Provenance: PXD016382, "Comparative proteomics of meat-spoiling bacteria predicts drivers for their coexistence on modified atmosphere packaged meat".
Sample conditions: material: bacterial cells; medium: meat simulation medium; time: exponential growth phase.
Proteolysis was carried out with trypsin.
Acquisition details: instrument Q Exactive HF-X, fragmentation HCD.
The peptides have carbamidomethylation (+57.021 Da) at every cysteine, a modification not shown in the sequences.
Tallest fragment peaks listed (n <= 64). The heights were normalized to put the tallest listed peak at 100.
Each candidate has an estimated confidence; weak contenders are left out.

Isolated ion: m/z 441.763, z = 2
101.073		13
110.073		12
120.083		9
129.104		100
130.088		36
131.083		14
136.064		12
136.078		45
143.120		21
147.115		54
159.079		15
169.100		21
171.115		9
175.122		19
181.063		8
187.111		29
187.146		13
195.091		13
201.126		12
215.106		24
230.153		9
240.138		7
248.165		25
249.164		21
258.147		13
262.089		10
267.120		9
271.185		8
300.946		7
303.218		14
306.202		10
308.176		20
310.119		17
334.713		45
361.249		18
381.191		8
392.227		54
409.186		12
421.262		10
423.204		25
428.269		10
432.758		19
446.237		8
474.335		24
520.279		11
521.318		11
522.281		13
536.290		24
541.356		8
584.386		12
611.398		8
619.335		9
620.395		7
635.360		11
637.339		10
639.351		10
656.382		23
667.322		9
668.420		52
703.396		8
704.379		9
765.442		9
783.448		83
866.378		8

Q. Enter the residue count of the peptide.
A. It has 8 residues.

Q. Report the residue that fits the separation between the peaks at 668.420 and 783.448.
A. The spacing comes out at 115.028. That corresponds to aspartate (D), residue mass 115.027.

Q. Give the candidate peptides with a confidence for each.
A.
1. VDGHLLTK - very strong, 99%

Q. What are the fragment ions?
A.
147.115: y1
248.165: y2
361.249: y3
474.335: y4
611.398: y5
306.202: y5++
668.420: y6
334.713: y6++
783.448: y7
392.227: y7++
215.106: b2
409.186: b4
635.360: b6
129.104: y1-H2O
130.088: y1-NH3
230.153: y2-H2O
765.442: y7-H2O
187.111: a2
381.191: a4
432.758: precursor-H2O++
195.091: GH internal
308.176: GHL internal
310.119: DGH internal
421.262: GHLL internal
423.204: DGHL internal
110.073: imm. H

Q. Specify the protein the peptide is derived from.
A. FAD-dependent oxidoreductase (RAK27_10375, A0AAW9JU63, Carnobacterium maltaromaticum), residues 152 to 159.